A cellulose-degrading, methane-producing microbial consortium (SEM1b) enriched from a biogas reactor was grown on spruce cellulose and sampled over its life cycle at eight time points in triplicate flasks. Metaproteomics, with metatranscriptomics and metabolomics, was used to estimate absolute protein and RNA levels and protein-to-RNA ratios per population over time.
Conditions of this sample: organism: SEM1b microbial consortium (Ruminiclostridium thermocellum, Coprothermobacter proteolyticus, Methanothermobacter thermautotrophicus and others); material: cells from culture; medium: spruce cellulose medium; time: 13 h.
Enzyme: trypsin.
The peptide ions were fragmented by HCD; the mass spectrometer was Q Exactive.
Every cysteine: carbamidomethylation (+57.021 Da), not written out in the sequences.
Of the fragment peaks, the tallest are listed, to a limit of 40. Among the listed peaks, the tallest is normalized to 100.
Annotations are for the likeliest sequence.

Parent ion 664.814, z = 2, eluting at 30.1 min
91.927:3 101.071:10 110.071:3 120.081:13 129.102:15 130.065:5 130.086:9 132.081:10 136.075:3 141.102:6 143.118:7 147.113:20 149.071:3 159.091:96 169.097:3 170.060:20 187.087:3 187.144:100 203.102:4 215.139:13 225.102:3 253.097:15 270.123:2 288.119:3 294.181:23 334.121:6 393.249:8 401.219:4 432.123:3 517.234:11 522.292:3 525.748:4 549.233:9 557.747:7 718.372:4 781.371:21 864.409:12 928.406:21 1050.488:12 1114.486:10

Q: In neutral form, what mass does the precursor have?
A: Evaluating 2 × (m/z − 1.00728) gives 1327.613 Da.

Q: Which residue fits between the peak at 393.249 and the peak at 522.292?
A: Here the gap is 129.043, a match for glutamate (E) with its residue mass of 129.043.

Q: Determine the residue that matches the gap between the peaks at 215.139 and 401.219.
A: Here the gap is 186.080, a match for tryptophan (W) with its residue mass of 186.079.

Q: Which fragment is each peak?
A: y1 +K 147.113, y2 +F 294.181, y3 +V 393.249, y4 +E 522.292, y7 +DGS 781.371, y8 +M(ox) 928.406, y9 +W 1114.486, y9^2 557.747, b2 +TL 215.139, b3 +W 401.219, y1-18 129.102, y1-17 130.086, y8-64 864.409, y9-64 1050.488, y9-64^2 525.748, y9-17^2 549.233, a2 187.144, int. WM(ox) 334.121, imm. F 120.081, imm. W 159.091

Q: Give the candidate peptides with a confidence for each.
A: TLWM(ox)DGSEVFK
Match confidence: almost certain

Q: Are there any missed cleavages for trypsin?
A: Zero.

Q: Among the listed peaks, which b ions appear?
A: b2 and b3.

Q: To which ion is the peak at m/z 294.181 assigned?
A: The ion at m/z 294.181 is y2, corresponding to the last 2 residues (FK), charge 1+.